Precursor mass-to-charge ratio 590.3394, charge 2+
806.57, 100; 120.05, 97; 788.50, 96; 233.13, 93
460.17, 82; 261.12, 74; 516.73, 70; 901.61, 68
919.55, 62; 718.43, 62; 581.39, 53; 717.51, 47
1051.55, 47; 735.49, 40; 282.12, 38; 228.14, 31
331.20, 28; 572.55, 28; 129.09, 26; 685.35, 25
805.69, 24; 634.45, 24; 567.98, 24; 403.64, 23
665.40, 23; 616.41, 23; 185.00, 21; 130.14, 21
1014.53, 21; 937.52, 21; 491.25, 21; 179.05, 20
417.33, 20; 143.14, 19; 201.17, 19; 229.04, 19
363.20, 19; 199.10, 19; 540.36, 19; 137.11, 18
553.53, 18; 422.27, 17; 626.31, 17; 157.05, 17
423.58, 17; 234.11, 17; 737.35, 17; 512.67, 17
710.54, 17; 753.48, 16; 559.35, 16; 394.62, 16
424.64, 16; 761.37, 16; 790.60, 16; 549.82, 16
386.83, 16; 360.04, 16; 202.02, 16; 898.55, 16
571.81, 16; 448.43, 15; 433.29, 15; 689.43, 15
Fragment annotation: 185.00: y1 | 282.12: y2 | 448.43: y3 | 634.45: y5 | 735.49: y6 | 806.57: y7 | 919.55: y8 | 460.17: y8++ | 516.73: y9++ | 261.12: b2 | 898.55: b8 | 559.35: y4-H2O | 616.41: y5-H2O | 233.13: a2 | 417.33: a4 | 581.39: precursor-H2O++
Possible identities:
1. FLIATGER[+10.0083]PR[+10.0083] [0.99]
Theoretical neutral mass: 1178.6675 Da; Mass error: -2.7 ppm; Source protein: Thioredoxin reductase 1, cytoplasmic (TXNRD1, Q16881); Order not fixed by the main ion series: G6-E7

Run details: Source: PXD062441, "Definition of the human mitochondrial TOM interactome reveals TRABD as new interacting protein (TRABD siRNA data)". Taxonomy: Homo sapiens. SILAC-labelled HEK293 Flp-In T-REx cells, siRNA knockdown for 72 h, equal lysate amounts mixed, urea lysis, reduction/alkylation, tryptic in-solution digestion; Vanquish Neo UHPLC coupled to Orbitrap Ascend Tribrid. Sample details: strain: HEK293 Flp-In T-REx; material: whole cell lysate; medium: SILAC DMEM high glucose with 10% dialyzed FBS; time: 72 h after siRNA transfection; silac mix: TRABD siRNA versus non-targeting siRNA. Enzyme: trypsin. The fragmentation method was HCD, and the measurements were made on Orbitrap Ascend. Fragment masses are of low resolution, good to about 0.5 m/z.